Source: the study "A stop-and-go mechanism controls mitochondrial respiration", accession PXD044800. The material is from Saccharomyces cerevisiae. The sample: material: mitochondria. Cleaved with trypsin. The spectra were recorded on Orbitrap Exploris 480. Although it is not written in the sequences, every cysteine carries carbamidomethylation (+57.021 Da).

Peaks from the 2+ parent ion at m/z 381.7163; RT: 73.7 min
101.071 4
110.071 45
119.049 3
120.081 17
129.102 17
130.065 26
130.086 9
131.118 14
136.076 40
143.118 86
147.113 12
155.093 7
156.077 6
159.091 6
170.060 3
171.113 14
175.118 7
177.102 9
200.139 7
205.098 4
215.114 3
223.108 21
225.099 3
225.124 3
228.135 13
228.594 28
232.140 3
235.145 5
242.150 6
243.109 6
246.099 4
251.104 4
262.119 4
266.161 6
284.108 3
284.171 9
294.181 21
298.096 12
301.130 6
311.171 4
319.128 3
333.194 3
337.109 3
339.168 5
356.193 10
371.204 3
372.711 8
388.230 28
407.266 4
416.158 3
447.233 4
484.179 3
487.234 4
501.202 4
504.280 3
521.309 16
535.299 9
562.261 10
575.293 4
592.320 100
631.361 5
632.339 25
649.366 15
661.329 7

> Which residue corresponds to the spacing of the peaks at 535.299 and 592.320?
Measured gap 57.021 versus residue mass 57.021: a match to glycine (G).

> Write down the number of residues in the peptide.
A total of 8 residues.

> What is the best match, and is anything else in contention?
- GIGFGVGR 0.98

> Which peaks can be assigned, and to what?
120.081 -> immonium F | 143.118 -> a2 | 171.113 -> b2 | 175.118 -> y1 | 200.139 -> a3 | 215.114 -> y2-17 | 228.135 -> b3 | 232.140 -> y2 | 262.119 -> internal-GFG | 371.204 -> y4-17 | 372.711 -> precursor-18(2+) | 388.230 -> y4 | 535.299 -> y5 | 575.293 -> y6-17 | 592.320 -> y6

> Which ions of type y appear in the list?
y1, y2, y4, y5 and y6.

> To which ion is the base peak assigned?
At m/z 592.320 the ion is y6, which denotes the last 6 residues (GFGVGR), charge 1+.

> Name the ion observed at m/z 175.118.
The peak at m/z 175.118 is assigned to y1, which represents the last residue (R), charge 1+.

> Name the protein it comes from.
MICOS complex subunit MIC10 (MIC10, Q96VH5), residues 70 to 77.